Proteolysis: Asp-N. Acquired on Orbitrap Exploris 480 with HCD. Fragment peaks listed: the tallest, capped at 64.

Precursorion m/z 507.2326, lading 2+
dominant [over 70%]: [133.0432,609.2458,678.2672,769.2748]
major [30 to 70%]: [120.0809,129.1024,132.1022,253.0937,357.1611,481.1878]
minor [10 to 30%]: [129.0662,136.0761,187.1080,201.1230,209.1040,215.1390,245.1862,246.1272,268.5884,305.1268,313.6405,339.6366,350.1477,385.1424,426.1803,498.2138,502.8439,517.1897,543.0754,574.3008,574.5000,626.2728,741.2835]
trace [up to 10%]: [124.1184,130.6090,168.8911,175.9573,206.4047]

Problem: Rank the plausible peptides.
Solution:
1. DHPMQC(+57.02)IL (0.99)

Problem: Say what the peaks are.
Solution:
* 609.25 = b_5
* 133.04 = imm. C(cam)
* 769.27 = b_6
* 132.10 = y_1
* 357.16 = internal PMQ
* 481.19 = b_4
* 253.09 = b_2
* 305.13 = b_5²⁺
* 741.28 = a_6
* 517.19 = internal PMQC(+57.02)
* 245.19 = y_2
* 385.14 = b_6²⁺
* 350.15 = b_3